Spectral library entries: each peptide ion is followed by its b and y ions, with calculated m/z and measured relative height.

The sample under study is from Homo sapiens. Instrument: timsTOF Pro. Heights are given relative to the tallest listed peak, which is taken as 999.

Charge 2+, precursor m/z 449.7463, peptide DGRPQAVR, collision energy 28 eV
345.224 999 y(3)
473.283 549 y(4)
554.268 461 b(5)
570.336 733 y(5)
625.305 649 b(6)
724.374 549 b(7)

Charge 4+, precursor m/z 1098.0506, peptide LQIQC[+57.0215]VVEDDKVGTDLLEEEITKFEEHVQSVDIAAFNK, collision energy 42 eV
408.224 868 y(3)
663.382 508 y(6)
729.373 587 y(13)(2+)
793.894 500 y(14)(2+)
841.460 552 b(7)
867.428 675 y(15)(2+)
877.478 535 y(8)
982.000 999 y(17)(2+)
1085.530 675 b(9)
1167.584 683 y(20)(2+)

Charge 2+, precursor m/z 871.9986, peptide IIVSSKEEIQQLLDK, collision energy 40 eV
488.308 999 y(4)
616.366 477 y(5)
744.425 884 y(6)
857.509 719 y(7)
986.552 490 y(8)

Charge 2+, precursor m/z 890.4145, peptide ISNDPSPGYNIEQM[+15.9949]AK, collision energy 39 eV
201.123 654 b(2)
430.193 79 b(4)
614.278 582 b(6)
622.286 676 y(5)
735.371 654 y(6)
768.352 999 b(8)
1166.551 309 y(10)
1253.583 101 y(11)
1350.636 676 y(12)

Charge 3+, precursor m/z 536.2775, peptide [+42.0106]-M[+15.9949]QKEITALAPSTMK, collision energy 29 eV
278.153 958 y(2)
379.201 776 y(3)
466.233 917 y(4)
563.286 999 y(5)
575.249 850 b(4)
634.323 933 y(6)
688.333 413 b(5)
747.407 883 y(7)
818.444 487 y(8)
860.418 380 b(7)
919.492 867 y(9)
1032.576 429 y(10)

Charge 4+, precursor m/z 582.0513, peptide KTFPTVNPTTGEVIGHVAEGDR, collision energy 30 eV
347.167 447 y(3)
377.218 302 b(3)
547.247 664 y(5)
575.319 999 b(5)
619.810 440 y(12)(2+)
646.315 250 y(6)
670.334 657 y(13)(2+)
674.387 598 b(6)
720.857 519 y(14)(2+)
743.401 565 b(14)(2+)
769.384 953 y(15)(2+)
788.430 145 b(7)
840.396 526 y(8)
953.480 375 y(9)
1052.548 283 y(10)

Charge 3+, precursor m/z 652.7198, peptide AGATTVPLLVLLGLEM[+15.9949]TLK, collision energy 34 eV
301.151 819 b(4)
402.198 751 b(5)
501.267 706 b(6)
508.280 586 y(4)
637.323 533 y(5)
750.407 999 y(6)
807.428 811 y(7)
824.488 436 b(9)
920.512 451 y(8)
923.556 346 b(10)
1033.596 511 y(9)

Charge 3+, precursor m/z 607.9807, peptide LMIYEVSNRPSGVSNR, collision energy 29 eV
238.135 25 y(4)(2+)
245.132 138 b(2)
358.216 119 b(3)
619.316 193 y(6)
651.331 430 y(12)(2+)
674.340 152 b(12)(2+)
716.369 130 y(7)
732.863 348 y(13)(2+)
789.405 999 y(14)(2+)
854.925 384 y(15)(2+)

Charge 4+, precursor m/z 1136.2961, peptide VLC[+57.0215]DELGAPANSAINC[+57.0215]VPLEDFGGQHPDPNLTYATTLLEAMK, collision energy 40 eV
730.344 471 b(6)
787.365 373 b(7)
858.403 739 b(8)
906.496 289 y(8)
1026.492 77 b(10)
1079.036 387 y(20)(2+)
1152.570 823 y(21)(2+)
1331.147 225 y(24)(2+)
1379.673 725 y(25)(2+)
1411.689 584 b(14)
1429.208 999 y(26)(2+)